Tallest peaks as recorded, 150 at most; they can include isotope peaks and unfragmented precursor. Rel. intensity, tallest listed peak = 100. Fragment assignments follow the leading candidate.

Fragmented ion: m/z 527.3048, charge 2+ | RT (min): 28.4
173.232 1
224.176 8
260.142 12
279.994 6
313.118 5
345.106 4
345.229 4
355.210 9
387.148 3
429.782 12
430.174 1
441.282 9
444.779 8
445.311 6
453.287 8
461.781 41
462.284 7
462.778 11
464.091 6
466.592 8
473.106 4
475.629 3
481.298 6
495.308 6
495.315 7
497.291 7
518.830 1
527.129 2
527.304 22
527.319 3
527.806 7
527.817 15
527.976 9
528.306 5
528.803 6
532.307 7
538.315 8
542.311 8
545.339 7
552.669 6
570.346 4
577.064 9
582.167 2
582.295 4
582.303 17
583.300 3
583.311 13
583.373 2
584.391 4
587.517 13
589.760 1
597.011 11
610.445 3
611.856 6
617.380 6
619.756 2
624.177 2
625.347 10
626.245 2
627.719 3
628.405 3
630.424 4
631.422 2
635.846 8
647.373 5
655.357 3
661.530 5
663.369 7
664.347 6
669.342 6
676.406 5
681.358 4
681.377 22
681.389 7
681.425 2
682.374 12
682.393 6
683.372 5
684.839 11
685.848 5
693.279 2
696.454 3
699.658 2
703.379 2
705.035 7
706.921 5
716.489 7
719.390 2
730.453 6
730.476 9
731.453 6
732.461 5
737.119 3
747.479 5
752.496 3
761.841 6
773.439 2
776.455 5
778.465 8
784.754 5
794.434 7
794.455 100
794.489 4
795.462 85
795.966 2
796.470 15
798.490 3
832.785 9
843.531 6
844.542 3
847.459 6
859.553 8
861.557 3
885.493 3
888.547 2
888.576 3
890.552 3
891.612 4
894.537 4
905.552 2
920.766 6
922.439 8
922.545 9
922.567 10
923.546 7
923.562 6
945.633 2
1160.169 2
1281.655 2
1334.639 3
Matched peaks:
582.303: y4
681.377: y5 +V
794.455: y6 +L
922.545: y7 +K
461.781: y7++
260.142: b2 +MK
628.405: b5 +LVR
888.547: b7 +FL
444.779: b7++
617.380: y5-CH4SO
664.347: y5-NH3
429.782: y7-CH4SO++
355.210: b3-H2O
345.229: a3
527.304: precursor++
462.284: y7++ M+1
527.806: precursor++ M+1
528.306: precursor++ M+2
583.311: y4 M+1
682.374: y5 M+1
683.372: y5 M+2
795.462: y6 M+1
796.470: y6 M+2
923.546: y7 M+1
ID: MKLVRFLM[Oxidation] (0.99)
Chemical formula: C48H84N12O10S2
Share of listed intensity explained: 44%
Bonds covered: 6 of 7
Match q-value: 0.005
Protein match: Small nuclear ribonucleoprotein Sm D1 (Snrpd1, P62315)
Residues whose order the peaks leave open: F6-L7

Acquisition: Origin (species): Mus musculus. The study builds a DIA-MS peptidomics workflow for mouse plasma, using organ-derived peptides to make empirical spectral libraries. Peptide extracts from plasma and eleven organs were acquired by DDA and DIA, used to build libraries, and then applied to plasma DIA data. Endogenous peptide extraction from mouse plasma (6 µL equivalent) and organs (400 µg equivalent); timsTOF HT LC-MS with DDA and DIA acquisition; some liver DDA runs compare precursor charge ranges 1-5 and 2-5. Conditions of this sample: material: liver; extract: endogenous peptide extract. The analysis was done without digesting the sample with a protease. Measurements were performed with timsTOF HT as the instrument.